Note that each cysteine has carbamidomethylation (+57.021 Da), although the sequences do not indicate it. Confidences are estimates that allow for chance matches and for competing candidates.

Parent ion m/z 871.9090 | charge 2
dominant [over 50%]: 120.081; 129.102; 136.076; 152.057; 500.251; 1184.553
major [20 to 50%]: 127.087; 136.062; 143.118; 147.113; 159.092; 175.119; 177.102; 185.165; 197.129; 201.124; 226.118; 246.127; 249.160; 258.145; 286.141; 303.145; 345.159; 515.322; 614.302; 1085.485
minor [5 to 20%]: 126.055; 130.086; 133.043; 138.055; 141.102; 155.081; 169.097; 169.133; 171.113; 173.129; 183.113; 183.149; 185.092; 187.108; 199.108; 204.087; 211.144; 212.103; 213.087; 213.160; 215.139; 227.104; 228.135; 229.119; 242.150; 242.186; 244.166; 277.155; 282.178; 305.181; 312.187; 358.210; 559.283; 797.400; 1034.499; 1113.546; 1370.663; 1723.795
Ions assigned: {"175.119": "y1", "258.145": "a3", "286.141": "b3", "559.283": "b6", "1085.485": "y9", "1184.553": "y10", "1370.663": "y12"}
Top candidate: DGLSSVVEDDLATEHR - strong, 90%
Modifications: none; Theoretical neutral mass: 1741.8119 Da; Mass error: -4.8 ppm; Share of listed intensity explained: 12%; Bonds covered: 5 of 15; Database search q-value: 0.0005; Protein: Extracellular serine/threonine protein kinase FAM20C (Fam20c, Q5MJS3); Precursor neutral mass: 1741.803 Da

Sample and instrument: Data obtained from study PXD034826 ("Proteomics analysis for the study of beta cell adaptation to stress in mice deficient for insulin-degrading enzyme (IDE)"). The origin of the sample is Mus musculus. The sample: strain: NOD; material: pancreatic islets. The proteins underwent trypsin digestion. Note that the instrument was timsTOF. Fragment m/z values are singly charged equivalents where a charge could be assigned, and as recorded otherwise.